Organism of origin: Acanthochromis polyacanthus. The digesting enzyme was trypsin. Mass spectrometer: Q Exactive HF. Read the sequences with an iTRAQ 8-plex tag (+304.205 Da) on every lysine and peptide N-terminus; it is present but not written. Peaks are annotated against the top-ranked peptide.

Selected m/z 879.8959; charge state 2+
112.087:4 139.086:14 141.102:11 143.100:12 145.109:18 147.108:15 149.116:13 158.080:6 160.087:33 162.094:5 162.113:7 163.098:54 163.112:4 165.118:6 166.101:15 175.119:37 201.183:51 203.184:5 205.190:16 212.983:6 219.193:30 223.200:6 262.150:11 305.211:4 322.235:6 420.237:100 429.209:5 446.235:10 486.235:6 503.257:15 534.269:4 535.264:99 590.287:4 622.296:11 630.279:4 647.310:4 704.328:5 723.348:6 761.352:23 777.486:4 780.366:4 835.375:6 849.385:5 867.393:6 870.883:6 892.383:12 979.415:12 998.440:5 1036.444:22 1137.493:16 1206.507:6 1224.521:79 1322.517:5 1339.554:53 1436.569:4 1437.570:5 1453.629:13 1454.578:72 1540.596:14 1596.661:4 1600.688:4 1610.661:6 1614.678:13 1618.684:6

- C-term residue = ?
  Arginine, i.e. R.

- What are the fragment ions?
  175.119 y1
262.150 y2
446.235 y4
503.257 y5
590.287 y6
647.310 y7
704.328 y8
761.352 y9
892.383 y10
979.415 y11
1036.444 y12
1137.493 y13
1224.521 y14
1339.554 y15
420.237 b1
535.264 b2
622.296 b3
723.348 b4
780.366 b5
867.393 b6
998.440 b7
429.209 y4-NH3
486.235 y5-NH3
630.279 y7-NH3
1206.507 y14-H2O
1322.517 y15-NH3
849.385 b6-H2O
870.883 prec-H2O^2
112.087 imm(R-NH3)
305.211 cleaved tag

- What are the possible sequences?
  DDSTGSMGGGSGPSSR, 99%

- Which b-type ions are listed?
  b1, b2, b3, b4, b5, b6 and b7.